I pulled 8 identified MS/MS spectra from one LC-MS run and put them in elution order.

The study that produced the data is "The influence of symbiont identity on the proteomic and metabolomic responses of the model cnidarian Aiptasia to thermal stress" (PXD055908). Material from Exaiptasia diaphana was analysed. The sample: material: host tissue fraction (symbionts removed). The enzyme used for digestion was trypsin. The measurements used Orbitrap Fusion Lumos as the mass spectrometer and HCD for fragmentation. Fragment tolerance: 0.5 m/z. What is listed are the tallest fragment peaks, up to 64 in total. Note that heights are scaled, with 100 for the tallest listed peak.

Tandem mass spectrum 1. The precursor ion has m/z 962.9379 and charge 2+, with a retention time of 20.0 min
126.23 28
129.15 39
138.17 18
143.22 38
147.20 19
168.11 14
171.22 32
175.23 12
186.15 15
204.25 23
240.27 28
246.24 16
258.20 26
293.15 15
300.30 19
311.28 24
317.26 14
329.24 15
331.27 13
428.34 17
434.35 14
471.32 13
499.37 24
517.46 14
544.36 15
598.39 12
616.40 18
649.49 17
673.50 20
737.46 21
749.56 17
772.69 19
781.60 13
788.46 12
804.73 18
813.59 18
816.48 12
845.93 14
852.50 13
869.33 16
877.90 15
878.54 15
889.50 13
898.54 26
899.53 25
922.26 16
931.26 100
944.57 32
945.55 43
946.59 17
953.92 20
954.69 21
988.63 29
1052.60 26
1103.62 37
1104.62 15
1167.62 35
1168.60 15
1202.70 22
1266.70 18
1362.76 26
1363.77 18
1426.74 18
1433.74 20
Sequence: AVEQAC[Carbamidomethyl]VDTVDRGEM[Oxidation]TK [99%]
PTMs: carbamidomethylation on C6 and oxidation on M15
Explained intensity: 31%
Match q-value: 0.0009
Annotated peaks:
129.15: y1-H2O
143.22: a2
147.20: y1
171.22: b2
300.30: b3
428.34: b4
471.32: a5
499.37: b5
737.46: y6
749.56: y13++
813.59: y14++
852.50: y7
877.90: y15++
953.92: p-H2O++
1052.60: y9
1167.62: y10
1168.60: y10 iso1
1266.70: y11
1426.74: y12

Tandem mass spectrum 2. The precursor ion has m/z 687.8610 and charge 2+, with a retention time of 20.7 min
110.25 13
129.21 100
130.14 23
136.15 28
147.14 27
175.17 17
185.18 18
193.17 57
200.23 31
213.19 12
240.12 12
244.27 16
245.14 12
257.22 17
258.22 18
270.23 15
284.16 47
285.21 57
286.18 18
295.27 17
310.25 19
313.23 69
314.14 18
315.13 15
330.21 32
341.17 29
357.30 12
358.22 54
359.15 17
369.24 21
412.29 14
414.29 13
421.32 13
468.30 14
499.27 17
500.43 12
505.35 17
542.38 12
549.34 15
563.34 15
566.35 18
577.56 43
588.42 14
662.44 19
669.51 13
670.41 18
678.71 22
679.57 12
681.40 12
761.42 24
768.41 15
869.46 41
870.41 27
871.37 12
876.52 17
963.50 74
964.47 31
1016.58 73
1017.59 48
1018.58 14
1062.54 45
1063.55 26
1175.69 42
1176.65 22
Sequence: AKLVSDVVNNC[Carbamidomethyl]R [99%]
PTMs: carbamidomethylation on C11
Explained intensity: 34%
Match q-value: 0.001
Annotated peaks:
175.17: y1
200.23: b2
285.21: a3
295.27: b3-H2O
313.23: b3
357.30: b7++
412.29: b4
499.27: b5
563.34: y4
588.42: y10++
662.44: y5
761.42: y6
876.52: y7
963.50: y8
964.47: y8 iso1
1062.54: y9
1063.55: y9 iso1
1175.69: y10
1176.65: y10 iso1

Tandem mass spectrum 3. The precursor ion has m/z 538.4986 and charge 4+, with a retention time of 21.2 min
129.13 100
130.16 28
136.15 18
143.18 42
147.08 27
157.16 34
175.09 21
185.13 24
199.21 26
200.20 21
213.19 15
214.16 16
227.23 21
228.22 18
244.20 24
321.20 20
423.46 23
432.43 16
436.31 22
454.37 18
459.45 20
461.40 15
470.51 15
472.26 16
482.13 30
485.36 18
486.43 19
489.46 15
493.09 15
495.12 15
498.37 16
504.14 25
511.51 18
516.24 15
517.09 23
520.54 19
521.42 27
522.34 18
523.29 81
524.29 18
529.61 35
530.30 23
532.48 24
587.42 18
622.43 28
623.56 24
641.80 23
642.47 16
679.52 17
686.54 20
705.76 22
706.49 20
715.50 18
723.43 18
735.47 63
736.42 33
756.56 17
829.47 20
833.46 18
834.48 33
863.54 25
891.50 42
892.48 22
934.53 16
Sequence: IIHEDDYDKDPSTVSDSSK [99%]
PTMs: none
Explained intensity: 25%
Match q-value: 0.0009
Annotated peaks:
129.13: y1-H2O
136.15: Y immonium
147.08: y1
199.21: a2
227.23: b2
321.20: y3
436.31: y4
454.37: y9++
523.29: y5
524.29: y5 iso1
622.43: y6
723.43: y7 or b6

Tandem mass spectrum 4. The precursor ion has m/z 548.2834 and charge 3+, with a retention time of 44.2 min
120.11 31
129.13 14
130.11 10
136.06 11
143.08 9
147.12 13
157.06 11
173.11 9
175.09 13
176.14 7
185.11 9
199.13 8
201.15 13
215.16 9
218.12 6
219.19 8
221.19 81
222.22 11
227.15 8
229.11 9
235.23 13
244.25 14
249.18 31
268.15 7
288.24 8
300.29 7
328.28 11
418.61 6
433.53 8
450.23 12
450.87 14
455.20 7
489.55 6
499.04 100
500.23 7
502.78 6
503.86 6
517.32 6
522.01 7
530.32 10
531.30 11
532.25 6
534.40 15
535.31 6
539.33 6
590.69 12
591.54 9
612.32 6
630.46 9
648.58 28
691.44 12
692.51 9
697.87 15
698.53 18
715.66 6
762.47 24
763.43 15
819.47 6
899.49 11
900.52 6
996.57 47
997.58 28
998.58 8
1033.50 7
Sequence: TFVDLAPHAC[Carbamidomethyl]SGLVR [99%]
PTMs: carbamidomethylation on C10
Explained intensity: 55%
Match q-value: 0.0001
Annotated peaks:
120.11: F immonium
157.06: y1-H2O
175.09: y1
221.19: a2
249.18: b2
450.23: y8++
499.04: y9++
531.30: y5
534.40: y10++
648.58: y12++
691.44: y6
697.87: y13++
762.47: y7
763.43: y7 iso1
899.49: y8
900.52: y8 iso1
996.57: y9
997.58: y9 iso1

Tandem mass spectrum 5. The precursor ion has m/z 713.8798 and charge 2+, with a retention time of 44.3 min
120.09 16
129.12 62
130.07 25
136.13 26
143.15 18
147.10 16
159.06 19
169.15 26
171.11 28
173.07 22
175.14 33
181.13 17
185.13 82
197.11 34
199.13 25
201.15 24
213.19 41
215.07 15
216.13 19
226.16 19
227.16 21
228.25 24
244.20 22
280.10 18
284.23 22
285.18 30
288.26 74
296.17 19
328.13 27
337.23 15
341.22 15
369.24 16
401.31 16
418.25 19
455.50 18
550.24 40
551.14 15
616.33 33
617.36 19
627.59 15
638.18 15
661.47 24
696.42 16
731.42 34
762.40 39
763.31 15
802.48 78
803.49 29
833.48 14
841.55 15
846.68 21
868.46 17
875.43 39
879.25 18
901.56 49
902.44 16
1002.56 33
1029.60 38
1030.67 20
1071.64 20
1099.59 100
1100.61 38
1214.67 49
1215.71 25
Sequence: VIDPTVADNVDLR [99%]
PTMs: none
Explained intensity: 44%
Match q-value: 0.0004
Annotated peaks:
175.14: y1
185.13: a2
213.19: b2
288.26: y2
328.13: b3
550.24: y10++
616.33: y5
696.42: b7
731.42: y6
802.48: y7
803.49: y7 iso1
901.56: y8
902.44: y8 iso1
1002.56: y9
1099.59: y10
1100.61: y10 iso1
1214.67: y11
1215.71: y11 iso1

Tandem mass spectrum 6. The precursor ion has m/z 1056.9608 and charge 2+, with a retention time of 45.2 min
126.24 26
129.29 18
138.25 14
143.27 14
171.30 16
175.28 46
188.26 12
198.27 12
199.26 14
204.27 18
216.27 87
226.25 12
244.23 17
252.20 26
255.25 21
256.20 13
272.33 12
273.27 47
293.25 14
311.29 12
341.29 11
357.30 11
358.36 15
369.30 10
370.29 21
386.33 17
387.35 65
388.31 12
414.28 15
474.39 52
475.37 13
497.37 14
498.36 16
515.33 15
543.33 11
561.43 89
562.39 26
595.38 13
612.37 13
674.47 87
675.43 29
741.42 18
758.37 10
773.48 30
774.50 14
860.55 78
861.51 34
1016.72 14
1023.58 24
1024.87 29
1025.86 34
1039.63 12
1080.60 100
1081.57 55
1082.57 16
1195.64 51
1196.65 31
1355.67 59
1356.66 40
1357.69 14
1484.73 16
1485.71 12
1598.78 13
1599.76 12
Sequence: NTGLENEC[Carbamidomethyl]DGYSVLSSPDR [99%]
PTMs: carbamidomethylation on C8
Explained intensity: 79%
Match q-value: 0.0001
Annotated peaks:
175.28: y1
188.26: a2
198.27: b2-H2O
199.26: b2-NH3
216.27: b2
255.25: b3-H2O
272.33: y2-H2O
273.27: b3
358.36: a4
369.30: b4-NH3 or y3-H2O
370.29: y3-NH3
386.33: b4
387.35: y3
388.31: y3 iso1
474.39: y4
475.37: y4 iso1
497.37: b5-H2O
498.36: b5-NH3
515.33: b5
543.33: y5-H2O
561.43: y5
562.39: y5 iso1
612.37: b6-NH3
674.47: y6
675.43: y6 iso1
741.42: b7-NH3
758.37: b7
773.48: y7
774.50: y7 iso1
860.55: y8
861.51: y8 iso1
1023.58: y9
1080.60: y10
1081.57: y10 iso1
1195.64: y11
1196.65: y11 iso1
1355.67: y12
1356.66: y12 iso1
1484.73: y13
1485.71: y13 iso1
1598.78: y14
1599.76: y14 iso1

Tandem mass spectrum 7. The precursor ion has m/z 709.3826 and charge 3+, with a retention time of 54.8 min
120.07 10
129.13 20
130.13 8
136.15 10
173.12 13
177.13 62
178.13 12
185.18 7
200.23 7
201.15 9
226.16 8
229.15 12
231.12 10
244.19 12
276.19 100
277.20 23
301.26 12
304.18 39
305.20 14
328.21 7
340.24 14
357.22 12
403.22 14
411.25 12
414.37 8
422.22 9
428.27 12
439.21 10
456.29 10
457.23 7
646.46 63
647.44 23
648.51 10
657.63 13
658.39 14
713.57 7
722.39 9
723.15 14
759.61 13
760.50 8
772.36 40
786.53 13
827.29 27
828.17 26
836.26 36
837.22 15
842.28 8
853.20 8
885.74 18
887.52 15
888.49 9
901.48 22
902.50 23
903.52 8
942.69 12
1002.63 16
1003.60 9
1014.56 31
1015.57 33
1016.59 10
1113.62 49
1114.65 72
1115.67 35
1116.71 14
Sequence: GANNVQVEAQLDKIPVFQR [99%]
PTMs: none
Explained intensity: 30%
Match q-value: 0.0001
Annotated peaks:
120.07: F immonium
129.13: b2
340.24: b4-NH3
357.22: b4
428.27: a5
439.21: b5-NH3 or y11+++
456.29: b5
646.46: y5
647.44: y5 iso1
713.57: y12-H2O++
722.39: y12++
759.61: y6
760.50: y6 iso1
772.36: y13++
836.26: y14++
885.74: y15++
887.52: y7
888.49: y7 iso1
942.69: y16++
1002.63: y8
1003.60: y8 iso1

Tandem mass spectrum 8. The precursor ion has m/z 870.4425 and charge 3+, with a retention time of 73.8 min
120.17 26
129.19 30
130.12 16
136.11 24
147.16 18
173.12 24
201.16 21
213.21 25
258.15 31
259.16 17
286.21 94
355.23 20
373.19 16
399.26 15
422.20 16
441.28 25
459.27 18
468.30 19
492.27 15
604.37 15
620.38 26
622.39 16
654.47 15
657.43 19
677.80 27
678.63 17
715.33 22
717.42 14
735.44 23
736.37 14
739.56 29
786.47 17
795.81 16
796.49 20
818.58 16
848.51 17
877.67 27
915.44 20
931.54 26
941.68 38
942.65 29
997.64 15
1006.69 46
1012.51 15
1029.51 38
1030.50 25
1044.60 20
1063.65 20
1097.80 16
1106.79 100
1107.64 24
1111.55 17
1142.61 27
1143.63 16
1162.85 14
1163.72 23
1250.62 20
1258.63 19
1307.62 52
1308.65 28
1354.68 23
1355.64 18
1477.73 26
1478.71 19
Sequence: LKTIWEGILSNPDINEETDFFK [90%]
PTMs: none
Explained intensity: 25%
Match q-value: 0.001
Annotated peaks:
120.17: F immonium
129.19: y1-H2O
147.16: y1
441.28: y3
657.43: y5
677.80: y11++
786.47: y6
915.44: y7
941.68: b8
1012.51: y8-NH3
1029.51: y8
1030.50: y8 iso1
1142.61: y9
1143.63: y9 iso1
1354.68: y11
1355.64: y11 iso1